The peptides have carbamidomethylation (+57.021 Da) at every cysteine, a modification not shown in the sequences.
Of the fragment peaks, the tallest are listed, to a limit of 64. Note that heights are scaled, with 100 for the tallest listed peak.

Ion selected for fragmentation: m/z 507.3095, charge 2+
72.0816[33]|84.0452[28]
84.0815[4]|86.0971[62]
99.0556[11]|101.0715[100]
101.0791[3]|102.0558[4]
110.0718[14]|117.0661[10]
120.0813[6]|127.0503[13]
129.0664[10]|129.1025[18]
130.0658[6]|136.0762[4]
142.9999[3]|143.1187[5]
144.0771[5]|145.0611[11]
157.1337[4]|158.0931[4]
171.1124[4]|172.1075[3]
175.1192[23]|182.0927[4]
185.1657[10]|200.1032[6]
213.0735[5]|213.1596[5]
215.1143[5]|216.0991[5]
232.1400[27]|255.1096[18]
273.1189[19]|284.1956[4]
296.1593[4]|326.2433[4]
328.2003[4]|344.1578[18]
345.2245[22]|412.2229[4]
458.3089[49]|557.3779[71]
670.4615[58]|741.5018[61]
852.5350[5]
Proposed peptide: GSQALVLLGR
Est. probability: 0.99
Not ruled out: none
Modifications: none; Elemental formula: C44H80N14O13; Bond coverage: 8 of 9; Stretches of unproven order: G1-S2
Peaks accounted for:
mz,ion
175.12,y1
232.14,y2
345.22,y3
458.31,y4
557.38,y5
670.46,y6
741.50,y7
145.06,b2
273.12,b3
344.16,b4
158.09,y1-NH3
215.11,y2-NH3
328.20,y3-NH3
852.54,y8-NH3
127.05,b2-H2O
255.11,b3-H2O
117.07,a2
143.12,int(LG-CO)
171.11,int(LG)
172.11,int(QA-CO)
185.17,int(LV-CO)
200.10,int(QA)
213.16,int(LV)
216.10,int(SQ)
284.20,int(ALV)
326.24,int(LVL)
72.08,V immonium
84.05,Q-NH3 immonium
86.10,L/I immonium
101.07,Q immonium

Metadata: organism=Microbacterium sp. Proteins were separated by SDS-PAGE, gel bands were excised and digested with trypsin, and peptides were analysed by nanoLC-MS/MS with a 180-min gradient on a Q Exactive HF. Experimental condition: strain: HG3. Cleavage enzyme: trypsin. Acquisition instrument: Q Exactive HF.